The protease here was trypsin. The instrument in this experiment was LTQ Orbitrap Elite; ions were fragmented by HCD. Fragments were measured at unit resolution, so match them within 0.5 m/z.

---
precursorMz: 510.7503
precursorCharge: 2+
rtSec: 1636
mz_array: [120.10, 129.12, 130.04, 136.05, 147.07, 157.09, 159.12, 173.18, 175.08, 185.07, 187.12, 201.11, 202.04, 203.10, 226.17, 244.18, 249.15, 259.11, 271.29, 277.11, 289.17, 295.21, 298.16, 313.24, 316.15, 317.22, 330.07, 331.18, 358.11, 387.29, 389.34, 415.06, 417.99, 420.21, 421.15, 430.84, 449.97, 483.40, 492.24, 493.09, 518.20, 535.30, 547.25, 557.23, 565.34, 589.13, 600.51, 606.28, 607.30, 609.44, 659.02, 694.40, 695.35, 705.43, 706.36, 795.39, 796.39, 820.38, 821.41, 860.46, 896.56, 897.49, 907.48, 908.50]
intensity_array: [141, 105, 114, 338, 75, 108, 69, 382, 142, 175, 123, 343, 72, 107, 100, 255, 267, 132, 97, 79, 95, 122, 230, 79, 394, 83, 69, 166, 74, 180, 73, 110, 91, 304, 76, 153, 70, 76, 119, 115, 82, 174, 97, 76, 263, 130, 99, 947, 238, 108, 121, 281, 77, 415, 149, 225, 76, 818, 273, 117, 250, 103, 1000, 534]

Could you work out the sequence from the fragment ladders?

The precursor appears at m/z 510.7503 with charge 2+; its neutral mass is 1019.486 Da.

y series, C-terminal residue first, counted from water plus a proton (19.018):
y1 175.08: +156.06 = R
y2 289.17: +114.09 = N
y3 420.21: +131.04 = M
y4 606.28: +186.07 = W
y5 705.43: +99.15 = V
y6 820.38: +114.95 = D
y7 907.48: +87.10 = S
End of the y ladder to MH+: 113.01 = L/I

b series, N-terminal residue first, counted from a proton (1.007):
b2 201.11: +200.10 = a mass that would fit A + E, or C + P, or L/I + S, or T + V
b3 316.15: +115.04 = D

Calculated mass 1019.486 Da; matched peptide ISDVWMNR. The mass differences alone cannot distinguish L from I.

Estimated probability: 0.99
Peaks accounted for: 907.48 is y7; 606.28 is y4; 820.38 is y6; 908.50 is y7 13C; 705.43 is y5; 316.15 is b3; 173.18 is a2; 201.11 is b2; 420.21 is y3; 821.41 is y6 13C; 607.30 is y4 13C; 298.16 is b3-H2O; 706.36 is y5 13C; 175.08 is y1; 157.09 is y1-H2O; 289.17 is y2; 421.15 is y3 13C; 159.12 is imm(W)